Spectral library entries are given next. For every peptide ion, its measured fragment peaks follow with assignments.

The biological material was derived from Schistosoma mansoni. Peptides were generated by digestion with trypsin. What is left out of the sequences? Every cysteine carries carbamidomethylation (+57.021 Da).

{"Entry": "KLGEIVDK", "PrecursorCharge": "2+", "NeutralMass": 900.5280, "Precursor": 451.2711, "mz_array": [84.08, 86.10, 129.10, 136.08, 70.07, 147.11, 181.10, 104.05, 209.09, 72.08, 130.09, 418.26, 529.30, 84.04, 110.07, 175.12, 677.37, 660.35, 340.13, 102.06, 317.22, 235.14, 890.43, 300.15, 262.14, 149.07, 199.18, 101.07, 260.11, 642.33, 175.07, 390.24, 546.33, 589.34, 215.14, 361.21, 143.12, 528.31, 773.44, 129.07], "intensity_array": [999, 963, 855, 739, 678, 573, 526, 455, 440, 436, 346, 300, 230, 221, 196, 196, 191, 179, 177, 169, 169, 166, 163, 163, 159, 145, 123, 120, 100, 98, 92, 90, 89, 87, 84, 83, 82, 77, 71, 70], "annotation": ["imm(K-NH3)", "imm(L/I)", "y1-H2O", "", "", "y1", "", "", "", "imm(V)", "y1-NH3", "", "", "imm(E-H2O)", "", "", "", "y6", "", "imm(E)", "", "", "", "int LGE", "y2", "", "", "", "", "", "", "", "", "", "", "y3", "", "", "y7", ""]}
Probability: 99%